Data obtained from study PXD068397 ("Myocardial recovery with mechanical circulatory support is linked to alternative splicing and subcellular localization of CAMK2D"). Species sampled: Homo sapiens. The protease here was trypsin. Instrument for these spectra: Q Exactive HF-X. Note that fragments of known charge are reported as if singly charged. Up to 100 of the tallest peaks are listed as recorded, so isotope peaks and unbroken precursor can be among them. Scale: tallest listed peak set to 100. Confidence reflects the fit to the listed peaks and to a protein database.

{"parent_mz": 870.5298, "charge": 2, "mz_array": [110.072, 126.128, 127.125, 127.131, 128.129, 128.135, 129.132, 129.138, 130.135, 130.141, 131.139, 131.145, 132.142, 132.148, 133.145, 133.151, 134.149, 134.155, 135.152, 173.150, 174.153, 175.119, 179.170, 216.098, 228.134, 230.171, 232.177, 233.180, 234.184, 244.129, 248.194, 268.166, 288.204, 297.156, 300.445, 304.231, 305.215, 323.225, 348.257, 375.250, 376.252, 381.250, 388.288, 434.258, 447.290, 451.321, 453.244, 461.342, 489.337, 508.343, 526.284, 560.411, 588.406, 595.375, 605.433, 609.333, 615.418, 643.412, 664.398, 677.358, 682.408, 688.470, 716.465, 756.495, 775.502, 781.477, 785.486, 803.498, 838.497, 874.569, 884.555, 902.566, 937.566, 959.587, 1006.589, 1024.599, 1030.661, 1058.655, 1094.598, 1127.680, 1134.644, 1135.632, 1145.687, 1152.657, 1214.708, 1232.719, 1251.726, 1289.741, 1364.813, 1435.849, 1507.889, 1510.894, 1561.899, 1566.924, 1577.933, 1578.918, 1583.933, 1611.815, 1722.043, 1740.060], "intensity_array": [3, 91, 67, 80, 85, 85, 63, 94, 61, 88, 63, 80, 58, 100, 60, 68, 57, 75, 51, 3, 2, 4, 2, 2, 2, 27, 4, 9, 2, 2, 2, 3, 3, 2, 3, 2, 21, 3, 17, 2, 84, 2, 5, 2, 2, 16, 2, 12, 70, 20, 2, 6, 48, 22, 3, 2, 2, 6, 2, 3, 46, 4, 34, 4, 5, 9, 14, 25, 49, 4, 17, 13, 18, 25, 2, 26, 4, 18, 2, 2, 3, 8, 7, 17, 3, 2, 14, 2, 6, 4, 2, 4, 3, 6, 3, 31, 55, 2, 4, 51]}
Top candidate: [TMTpro]-AIVQSVGVSSGK[TMTpro] (prob. 0.99)
Formula: C64[13C]14H136N16[15N]4O23
Monoisotopic mass: 1739.0438 Da
Mass error: +0.7 ppm
Intensity explained: 90%
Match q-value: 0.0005
Protein match: Apoptosis-inducing factor 1, mitochondrial (AIFM1, O95831)
Protein positions: 367-378
Protein's organism: Homo sapiens
Residues the ladder does not order: none
Fragment matches: y1 +K[TMTpro] 451.321; y2 +G 508.343; y3 +S 595.375; y4 +S 682.408; y5 +V 781.477; y6 +G 838.497; y7 +V 937.566; y8 +S 1024.599; y9 +Q 1152.657; y10 +V 1251.726; y11 +I 1364.813; b1 +[TMTpro]-A 376.252; b2 +I 489.337; b3 +V 588.406; b4 +Q 716.465; b5 +S 803.498; b6 +V 902.566; b7 +G 959.587; b8 +V 1058.655; b9 +S 1145.687; b10 +S 1232.719; b11 +G 1289.741; y4-H2O 664.398; y8-H2O 1006.589; y9-H2O 1134.644; y9-NH3 1135.632; b5-H2O 785.486; b6-H2O 884.555; b9-H2O 1127.680; b10-H2O 1214.708; a1 348.257; a2 461.342; a3 560.411; a4 688.470; a5 775.502; a6 874.569; a8 1030.661; prec 1740.060; QS internal 216.098; VQ internal 228.134; SVG internal 244.129; whole tag 305.215; tag reporter 126.128; tag reporter 127.125; tag reporter 127.131; tag reporter 128.129; tag reporter 128.135; tag reporter 129.132; tag reporter 129.138; tag reporter 130.135; tag reporter 130.141; tag reporter 131.139; tag reporter 131.145; tag reporter 132.142; tag reporter 132.148; tag reporter 133.145; tag reporter 133.151; tag reporter 134.149; tag reporter 134.155; tag reporter 135.152